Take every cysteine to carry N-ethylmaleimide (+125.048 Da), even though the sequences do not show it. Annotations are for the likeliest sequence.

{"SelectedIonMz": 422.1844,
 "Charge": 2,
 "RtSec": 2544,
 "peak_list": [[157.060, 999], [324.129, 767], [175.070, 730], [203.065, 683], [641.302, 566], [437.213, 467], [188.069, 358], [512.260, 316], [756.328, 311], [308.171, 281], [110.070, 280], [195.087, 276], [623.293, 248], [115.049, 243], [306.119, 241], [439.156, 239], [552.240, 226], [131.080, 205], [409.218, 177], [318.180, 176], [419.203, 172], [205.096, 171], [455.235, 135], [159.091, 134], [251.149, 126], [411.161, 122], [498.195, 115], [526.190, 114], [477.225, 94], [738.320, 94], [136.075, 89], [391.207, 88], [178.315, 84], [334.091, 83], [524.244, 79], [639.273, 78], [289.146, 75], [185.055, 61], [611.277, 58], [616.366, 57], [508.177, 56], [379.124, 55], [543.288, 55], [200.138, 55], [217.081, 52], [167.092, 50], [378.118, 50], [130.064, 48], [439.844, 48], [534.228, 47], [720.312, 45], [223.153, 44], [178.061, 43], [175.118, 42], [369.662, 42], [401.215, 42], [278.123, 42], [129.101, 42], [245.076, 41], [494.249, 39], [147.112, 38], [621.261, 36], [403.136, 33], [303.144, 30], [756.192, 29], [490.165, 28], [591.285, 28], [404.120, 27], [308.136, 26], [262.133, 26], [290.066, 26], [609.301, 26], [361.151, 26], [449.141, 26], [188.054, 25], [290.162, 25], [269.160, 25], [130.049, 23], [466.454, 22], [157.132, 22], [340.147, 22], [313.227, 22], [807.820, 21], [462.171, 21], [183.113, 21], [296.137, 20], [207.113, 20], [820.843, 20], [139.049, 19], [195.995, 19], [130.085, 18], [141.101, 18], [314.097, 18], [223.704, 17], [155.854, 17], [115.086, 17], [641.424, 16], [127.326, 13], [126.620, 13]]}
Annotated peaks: 205.096 (y1 +W); 318.180 (y2 +L); 455.235 (y3 +H); 512.260 (y4 +G); 641.302 (y5 +E); 756.328 (y6 +D); 203.065 (b2 +SD); 526.190 (b5 +EGH); 639.273 (b6 +L); 494.249 (y4-H2O); 623.293 (y5-H2O); 738.320 (y6-H2O); 369.662 (y6-H2O²⁺); 185.055 (b2-H2O); 314.097 (b3-H2O); 508.177 (b5-H2O); 621.261 (b6-H2O); 175.070 (a2); 498.195 (a5); 611.277 (a6); 306.119 (int EGH-H2O); 308.171 (int GHL); 324.129 (int EGH); 437.213 (int EGHL); 439.156 (int DEGH); 110.070 (imm. H); 159.091 (imm. W)
Top candidate: SDEGHLW
Probability correct: 0.99
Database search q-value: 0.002
Precursor neutral mass: 842.354 Da
Specificity: one end was not made by the enzyme
Order not shown by the fragments: none

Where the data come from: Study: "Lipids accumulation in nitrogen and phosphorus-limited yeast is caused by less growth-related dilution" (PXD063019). Species listed for the study: Yarrowia lipolytica and Rhodotorula toruloides. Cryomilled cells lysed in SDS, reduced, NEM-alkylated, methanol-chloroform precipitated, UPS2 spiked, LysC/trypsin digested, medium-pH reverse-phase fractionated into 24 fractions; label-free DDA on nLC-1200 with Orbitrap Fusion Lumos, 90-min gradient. The sample: strain: IFO0880; material: cells; method: label-free data-dependent acquisition, Orbitrap Fusion Lumos. The protease here was trypsin. Tandem mass spectra were obtained by HCD.